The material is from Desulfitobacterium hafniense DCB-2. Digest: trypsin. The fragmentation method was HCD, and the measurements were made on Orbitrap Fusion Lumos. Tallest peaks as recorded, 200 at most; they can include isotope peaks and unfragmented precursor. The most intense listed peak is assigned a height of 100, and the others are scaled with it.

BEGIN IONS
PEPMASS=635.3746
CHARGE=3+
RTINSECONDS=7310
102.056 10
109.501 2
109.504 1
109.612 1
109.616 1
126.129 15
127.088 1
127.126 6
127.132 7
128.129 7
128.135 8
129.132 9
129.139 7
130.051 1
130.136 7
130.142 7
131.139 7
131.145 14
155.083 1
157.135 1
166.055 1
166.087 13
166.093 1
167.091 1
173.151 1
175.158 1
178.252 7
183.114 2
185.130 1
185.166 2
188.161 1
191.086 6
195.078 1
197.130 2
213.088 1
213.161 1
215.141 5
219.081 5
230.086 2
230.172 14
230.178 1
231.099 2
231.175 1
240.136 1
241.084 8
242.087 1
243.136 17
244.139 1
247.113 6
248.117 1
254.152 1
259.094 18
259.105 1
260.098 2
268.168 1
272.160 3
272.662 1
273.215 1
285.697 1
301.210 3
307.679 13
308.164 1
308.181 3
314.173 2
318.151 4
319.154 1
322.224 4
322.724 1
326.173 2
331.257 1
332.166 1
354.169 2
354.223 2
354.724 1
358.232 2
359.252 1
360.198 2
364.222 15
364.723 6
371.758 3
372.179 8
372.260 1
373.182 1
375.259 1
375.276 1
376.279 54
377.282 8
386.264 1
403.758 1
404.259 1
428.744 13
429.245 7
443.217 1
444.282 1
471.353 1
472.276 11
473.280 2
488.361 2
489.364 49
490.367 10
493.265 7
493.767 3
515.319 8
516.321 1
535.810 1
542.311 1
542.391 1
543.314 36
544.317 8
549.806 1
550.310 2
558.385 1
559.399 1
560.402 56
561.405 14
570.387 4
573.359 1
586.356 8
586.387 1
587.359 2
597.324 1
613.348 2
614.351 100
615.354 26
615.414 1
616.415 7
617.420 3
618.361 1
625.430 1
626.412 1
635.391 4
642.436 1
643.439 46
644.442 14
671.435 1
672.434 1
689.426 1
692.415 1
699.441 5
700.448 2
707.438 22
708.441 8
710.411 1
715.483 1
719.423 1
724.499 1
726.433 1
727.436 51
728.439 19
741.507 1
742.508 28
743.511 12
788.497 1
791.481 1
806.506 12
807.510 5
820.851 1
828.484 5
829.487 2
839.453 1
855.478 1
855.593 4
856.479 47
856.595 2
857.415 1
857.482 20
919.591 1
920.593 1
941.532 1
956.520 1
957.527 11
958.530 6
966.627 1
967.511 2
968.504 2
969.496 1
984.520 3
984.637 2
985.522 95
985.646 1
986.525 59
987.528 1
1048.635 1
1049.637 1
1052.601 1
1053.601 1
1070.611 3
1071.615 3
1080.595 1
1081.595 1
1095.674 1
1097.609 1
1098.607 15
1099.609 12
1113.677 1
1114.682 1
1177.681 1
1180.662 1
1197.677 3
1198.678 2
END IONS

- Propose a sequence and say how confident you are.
  1) [TMT6plex]-AGNAALEEIVM[Oxidation]ALK[TMT6plex] (99%)

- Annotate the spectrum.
  immonium E at 102.056 | tag reporter at 126.129 | tag reporter at 127.126 | tag reporter at 127.132 | tag reporter at 128.129 | tag reporter at 128.135 | tag reporter at 129.132 | tag reporter at 129.139 | tag reporter at 130.136 | tag reporter at 130.142 | tag reporter at 131.139 | tag reporter at 131.145 | int AL-CO at 157.135 | int AL at 185.130 | int IV-CO at 185.166 | int M[Oxidation]A-CO at 191.086 | int IV at 213.161 | int LE-CO at 215.141 | int M[Oxidation]A at 219.081 | intact tag at 230.172 | int EE-CO at 231.099 | intact tag isotope at 231.175 | int EE-H2O at 241.084 | int EE-H2O isotope at 242.087 | int LE at 243.136 | int LE isotope at 244.139 | int VM[Oxidation] at 247.113 | int VM[Oxidation] isotope at 248.117 | int EE at 259.094 | int EE isotope at 260.098 | a1+ at 273.215 | b1+ at 301.210 | int ALE at 314.173 | int VM[Oxidation]A at 318.151 | int VM[Oxidation]A isotope at 319.154 | y4-CH4SO++ at 322.224 | y4-CH4SO++ isotope at 322.724 | int M[Oxidation]AL at 332.166 | int LEE-H2O at 354.169 | y4++ at 354.223 | y4++ isotope at 354.724 | b2+ at 358.232 | y1-NH3+ at 359.252 | int IVM[Oxidation] at 360.198 | y5-CH4SO++ at 371.758 | int LEE at 372.179 | y5-CH4SO++ isotope at 372.260 | int LEE isotope at 373.182 | y1+ at 376.279 | y1+ isotope at 377.282 | y5++ at 403.758 | y5++ isotope at 404.259 | int ALEE at 443.217 | a3+ at 444.282 | y2-H2O+ at 471.353 | b3+ at 472.276 | b3+ isotope at 473.280 | y2+ at 489.364 | y2+ isotope at 490.367 | a4+ at 515.319 | a4+ isotope at 516.321 | y3-H2O+ at 542.391 | b4+ at 543.314 | b4+ isotope at 544.317 | y3+ at 560.402 | y3+ isotope at 561.405 | a5+ at 586.356 | a5+ isotope at 587.359 | b5-NH3+ at 597.324 | b5+ at 614.351 | b5+ isotope at 615.354 | y4-CH4SO+ at 643.439 | y4-CH4SO+ isotope at 644.442 | y4-H2O+ at 689.426 | a6+ at 699.441 | a6+ isotope at 700.448 | y4+ at 707.438 | y4+ isotope at 708.441 | b6-NH3+ at 710.411 | b6+ at 727.436 | b6+ isotope at 728.439 | y5-CH4SO+ at 742.508 | y5-CH4SO+ isotope at 743.511 | y5+ at 806.506 | y5+ isotope at 807.510 | a7+ at 828.484 | a7+ isotope at 829.487 | b7-NH3+ at 839.453 | y6-CH4SO+ at 855.593 | b7+ at 856.479 | y6-CH4SO+ isotope at 856.595 | b7+ isotope at 857.482 | y6+ at 919.591 | y6+ isotope at 920.593 | a8+ at 957.527 | a8+ isotope at 958.530 | b8-H2O+ at 967.511 | b8-NH3+ at 968.504 | y7-CH4SO+ at 984.637 | b8+ at 985.522 | y7-CH4SO+ isotope at 985.646 | b8+ isotope at 986.525 | b8+ 2nd isotope at 987.528 | y7+ at 1048.635 | y7+ isotope at 1049.637 | a9+ at 1070.611 | a9+ isotope at 1071.615 | b9-H2O+ at 1080.595 | b9-H2O+ isotope at 1081.595 | b9+ at 1098.607 | b9+ isotope at 1099.609 | y8-CH4SO+ at 1113.677 | y8-CH4SO+ isotope at 1114.682 | y8+ at 1177.681 | b10+ at 1197.677 | b10+ isotope at 1198.678

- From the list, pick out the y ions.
  y1, y2, y3, y4, y5, y6, y7 and y8.

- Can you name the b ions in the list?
  b1, b2, b3, b4, b5, b6, b7, b8, b9 and b10.

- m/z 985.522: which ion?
  It is b8+ at m/z 985.522: the first 8 residues (AGNAALEE), charge 1+.

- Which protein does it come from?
  Homocitrate synthase (Dhaf_1522, B8FP49), residues 229 to 242.